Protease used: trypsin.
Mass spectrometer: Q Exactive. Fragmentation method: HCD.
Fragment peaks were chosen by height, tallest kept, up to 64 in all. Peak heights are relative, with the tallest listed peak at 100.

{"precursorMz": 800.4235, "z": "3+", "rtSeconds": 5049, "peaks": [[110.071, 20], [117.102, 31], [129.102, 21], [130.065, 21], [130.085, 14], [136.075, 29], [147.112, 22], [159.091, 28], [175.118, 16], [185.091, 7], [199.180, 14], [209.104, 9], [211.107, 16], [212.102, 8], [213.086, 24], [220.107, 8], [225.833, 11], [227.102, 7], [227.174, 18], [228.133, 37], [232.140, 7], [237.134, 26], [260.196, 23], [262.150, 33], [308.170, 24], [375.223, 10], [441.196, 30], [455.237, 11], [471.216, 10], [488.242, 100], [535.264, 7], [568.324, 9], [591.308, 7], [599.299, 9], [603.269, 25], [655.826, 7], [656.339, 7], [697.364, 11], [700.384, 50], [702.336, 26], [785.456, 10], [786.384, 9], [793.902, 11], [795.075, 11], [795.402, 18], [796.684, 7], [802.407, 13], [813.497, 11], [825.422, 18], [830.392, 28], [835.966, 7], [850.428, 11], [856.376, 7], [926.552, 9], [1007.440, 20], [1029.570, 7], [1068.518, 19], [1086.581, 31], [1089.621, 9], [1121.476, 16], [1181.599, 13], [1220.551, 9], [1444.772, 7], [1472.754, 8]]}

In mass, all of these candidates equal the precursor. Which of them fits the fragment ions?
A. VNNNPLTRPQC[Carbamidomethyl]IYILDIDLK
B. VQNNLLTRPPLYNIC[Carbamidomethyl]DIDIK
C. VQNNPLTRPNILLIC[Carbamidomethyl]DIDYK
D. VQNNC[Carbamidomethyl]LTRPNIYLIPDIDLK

Result: D, VQNNC[Carbamidomethyl]LTRPNIYLIPDIDLK.

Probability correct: 0.99
Assigned peaks:
129.102	y1-H2O
130.085	y1-NH3
136.075	Y immonium
147.112	y1
211.107	b2-NH3
228.133	b2
260.196	y2
375.223	y3
441.196	internal PDID
599.299	b10^2+
655.826	b11^2+
700.384	y6
785.456	y13^2+
793.902	b13^2+
830.392	b7
835.966	y14^2+
926.552	y8
1029.570	y17^2+
1086.581	y18^2+
1089.621	y9